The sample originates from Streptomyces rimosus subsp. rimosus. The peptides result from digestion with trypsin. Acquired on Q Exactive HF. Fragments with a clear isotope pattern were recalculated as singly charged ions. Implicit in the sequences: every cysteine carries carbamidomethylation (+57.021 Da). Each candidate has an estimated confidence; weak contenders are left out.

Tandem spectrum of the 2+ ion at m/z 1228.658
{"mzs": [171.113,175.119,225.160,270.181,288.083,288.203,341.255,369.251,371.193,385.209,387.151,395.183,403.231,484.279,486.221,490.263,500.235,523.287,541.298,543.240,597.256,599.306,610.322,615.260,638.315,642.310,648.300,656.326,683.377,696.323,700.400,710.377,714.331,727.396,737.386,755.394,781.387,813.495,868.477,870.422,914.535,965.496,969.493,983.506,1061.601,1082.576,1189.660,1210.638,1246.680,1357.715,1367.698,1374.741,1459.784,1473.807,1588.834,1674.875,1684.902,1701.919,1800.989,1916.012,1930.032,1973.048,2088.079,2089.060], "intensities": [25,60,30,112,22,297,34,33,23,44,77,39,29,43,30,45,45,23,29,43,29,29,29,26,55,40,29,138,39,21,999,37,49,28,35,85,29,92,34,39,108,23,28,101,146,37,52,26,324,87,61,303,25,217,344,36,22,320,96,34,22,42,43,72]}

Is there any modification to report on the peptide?
Negative.

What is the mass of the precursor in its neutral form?
It is 2455.301 Da, since (m/z − 1.00728) × 2 gives that value.

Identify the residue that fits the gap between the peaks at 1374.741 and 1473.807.
The two peaks differ by 99.066; this matches valine (V), residue mass 99.068.

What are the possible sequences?
IGVVDGDVLDVQGQFTIPLSDLR
ID confidence: 99%

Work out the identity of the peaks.
y1: 175.119
y2: 288.203
y3: 403.231
y4: 490.263
y6: 700.400
y8: 914.535
y9: 1061.601
y10: 1189.660
y11: 1246.680
y12: 1374.741
y13: 1473.807
y14: 1588.834
y15: 1701.919
y16: 1800.989
y17: 1916.012
y18: 1973.048
y19: 2088.079
b2: 171.113
b3: 270.181
b4: 369.251
b5: 484.279
b6: 541.298
b7: 656.326
b8: 755.394
b9: 868.477
b10: 983.506
b11: 1082.576
b12: 1210.638
y6-NH3: 683.377
y12-NH3: 1357.715
y15-NH3: 1684.902
b6-H2O: 523.287
b7-H2O: 638.315
b8-H2O: 737.386
b10-H2O: 965.496
a4: 341.255
a8: 727.396
int DGD: 288.083
int GVVD: 371.193
int GDVL: 385.209
int VDGD: 387.151

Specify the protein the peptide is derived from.
Phosphoribosylformylglycinamidine synthase subunit PurL (purL, A0ABY3Z3V4), residues 715 to 737.

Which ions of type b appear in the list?
b2, b3, b4, b5, b6, b7, b8, b9, b10, b11 and b12.